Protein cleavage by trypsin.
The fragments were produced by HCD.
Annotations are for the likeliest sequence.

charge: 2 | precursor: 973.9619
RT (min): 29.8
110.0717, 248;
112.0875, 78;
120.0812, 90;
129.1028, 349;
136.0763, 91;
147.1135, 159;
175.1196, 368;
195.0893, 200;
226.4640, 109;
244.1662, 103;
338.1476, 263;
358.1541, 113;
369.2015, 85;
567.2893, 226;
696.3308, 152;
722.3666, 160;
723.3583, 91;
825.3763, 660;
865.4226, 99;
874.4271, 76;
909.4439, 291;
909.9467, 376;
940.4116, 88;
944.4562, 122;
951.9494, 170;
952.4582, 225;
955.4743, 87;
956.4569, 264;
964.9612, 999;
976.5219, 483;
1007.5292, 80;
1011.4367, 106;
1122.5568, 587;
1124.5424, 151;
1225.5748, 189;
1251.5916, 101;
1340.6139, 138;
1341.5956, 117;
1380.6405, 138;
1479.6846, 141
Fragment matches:
175.1196: y1 +R
567.2893: y5
696.3308: y6 +E
825.3763: y7 +E
940.4116: y8 +D
1011.4367: y9 +A
1225.5748: y11 +TI
1340.6139: y12 +D
909.4439: y16++
338.1476: b3 +EAH
722.3666: b6 +IRD
1007.5292: b9 +TIA
1122.5568: b10 +D
1251.5916: b11 +E
1380.6405: b12 +E
1479.6846: y13-NH3
865.4226: y15-NH3++
964.9612: p-H2O++
110.0717: immonium H
112.0875: immonium R-NH3
120.0812: immonium F
909.9467: y16++ isotope
Leading candidate: EAHIRDTIADEETSFGR
Est. probability: 99%
PTMs: none; Formula: C81H127N25O31; Calculated mass: 1945.9130 Da; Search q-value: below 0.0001; Precursor neutral mass: 1945.909 Da; Order taken from the database: A2-H3, I4-R5, T7-I8, T13-G16